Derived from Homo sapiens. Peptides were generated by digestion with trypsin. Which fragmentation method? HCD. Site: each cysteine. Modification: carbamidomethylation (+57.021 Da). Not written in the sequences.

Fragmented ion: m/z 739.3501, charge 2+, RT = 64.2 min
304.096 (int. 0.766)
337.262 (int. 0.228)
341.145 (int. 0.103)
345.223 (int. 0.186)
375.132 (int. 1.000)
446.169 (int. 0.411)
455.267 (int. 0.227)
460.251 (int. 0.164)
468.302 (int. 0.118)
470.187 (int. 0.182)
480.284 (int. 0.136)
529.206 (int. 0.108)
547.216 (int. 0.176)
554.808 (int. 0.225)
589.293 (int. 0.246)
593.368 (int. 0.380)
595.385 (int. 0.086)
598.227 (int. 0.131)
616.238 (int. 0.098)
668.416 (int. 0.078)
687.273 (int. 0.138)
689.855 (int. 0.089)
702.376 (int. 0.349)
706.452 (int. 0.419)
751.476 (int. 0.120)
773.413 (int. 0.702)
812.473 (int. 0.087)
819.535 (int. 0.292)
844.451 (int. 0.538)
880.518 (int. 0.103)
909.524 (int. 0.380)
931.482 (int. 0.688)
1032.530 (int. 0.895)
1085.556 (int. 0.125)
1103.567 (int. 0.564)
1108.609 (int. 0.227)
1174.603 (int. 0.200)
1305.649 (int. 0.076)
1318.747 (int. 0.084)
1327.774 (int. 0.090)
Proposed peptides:
* (+43.01)-EMAATSAAIEDAVR (0.99)
Modified residues: carbamylation on the N-terminus
Mass error: -1.5 ppm
Explained intensity: 66%
Backbone bonds with an ion: 11 of 13
Species: Homo sapiens
Observed mass: 1476.686 Da
Stretches of unproven order: A12-R14
Ions assigned: 375.132 b3, 1032.530 y10, 304.096 b2, 773.413 y7, 931.482 y9, 1103.567 y11, 844.451 y8, 446.169 b4, 702.376 y6, 589.293 y5, 1174.603 y12, 345.223 y3, 547.216 b5, 460.251 y4, 687.273 b7-H2O, 1085.556 y11-H2O, 529.206 b5-H2O, 616.238 b6-H2O, 1305.649 y13